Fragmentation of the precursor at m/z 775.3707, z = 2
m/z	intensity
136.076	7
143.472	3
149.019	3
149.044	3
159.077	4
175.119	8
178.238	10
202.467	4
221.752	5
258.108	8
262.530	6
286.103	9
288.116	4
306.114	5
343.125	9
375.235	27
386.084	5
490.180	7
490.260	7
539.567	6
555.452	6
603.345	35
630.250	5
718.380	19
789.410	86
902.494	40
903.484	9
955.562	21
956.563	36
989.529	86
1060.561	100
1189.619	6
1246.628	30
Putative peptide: DSTGEASIAN(deam)LDSLR
Assignment confidence: very strong, 99%
Also possible: -
Formula: C62H104N18O28; Matched intensity: 78%; Cleavages seen: 11 of 14; Species: Trichoplusia ni; Observed mass: 1548.727 Da
Peak labels:
| m/z | ion |
|---|---|
| 159.077 | int(TG) |
| 175.119 | y1+ |
| 258.108 | int(GEA) |
| 286.103 | b3-H2O+ |
| 288.116 | int(TGE) |
| 343.125 | b4-H2O+ |
| 375.235 | y3+ |
| 490.180 | b5+ |
| 490.260 | y4+ |
| 603.345 | y5+ |
| 718.380 | y6+ |
| 789.410 | y7+ |
| 902.494 | y8+ |
| 989.529 | y9+ |
| 1060.561 | y10+ |
| 1189.619 | y11+ |
| 1246.628 | y12+ |

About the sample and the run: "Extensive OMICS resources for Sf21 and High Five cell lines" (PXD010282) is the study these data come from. The study covers Spodoptera frugiperda and Trichoplusia ni. The sample: strain: High Five; material: cells; extract: tryptic peptides, high pH reversed-phase prefractionated; method: MaxQuant Andromeda peak list, HCD FTMS. The protein sample was treated with trypsin for digestion. Charge deconvolution was applied to those fragments whose charge was readable.